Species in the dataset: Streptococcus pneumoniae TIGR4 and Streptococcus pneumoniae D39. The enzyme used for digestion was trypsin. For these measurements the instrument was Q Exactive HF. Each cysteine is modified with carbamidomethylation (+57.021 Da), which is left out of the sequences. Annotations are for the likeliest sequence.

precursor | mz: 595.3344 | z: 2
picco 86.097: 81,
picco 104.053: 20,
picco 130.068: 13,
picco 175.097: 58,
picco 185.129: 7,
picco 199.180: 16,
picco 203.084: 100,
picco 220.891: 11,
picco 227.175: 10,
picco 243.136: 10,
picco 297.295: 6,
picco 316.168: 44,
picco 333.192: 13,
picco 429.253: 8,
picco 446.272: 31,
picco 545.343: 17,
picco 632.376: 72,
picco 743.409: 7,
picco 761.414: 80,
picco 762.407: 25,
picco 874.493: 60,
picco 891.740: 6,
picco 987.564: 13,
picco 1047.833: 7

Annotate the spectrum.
[(333.192, "y3"), (446.272, "y4"), (545.343, "y5"), (632.376, "y6"), (761.414, "y7"), (874.493, "y8"), (987.564, "y9"), (203.084, "b2"), (316.168, "b3"), (429.253, "b4"), (743.409, "y7-H2O"), (185.129, "internal AI"), (199.180, "internal IL-CO"), (227.175, "internal IL"), (86.097, "imm. L/I"), (104.053, "imm. M")]

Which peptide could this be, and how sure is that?
MAILESVLASR
Confidence: 99%

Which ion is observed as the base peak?
It is b2 at m/z 203.084: the first 2 residues (MA), charge 1+.

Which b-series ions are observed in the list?
b2, b3 and b4.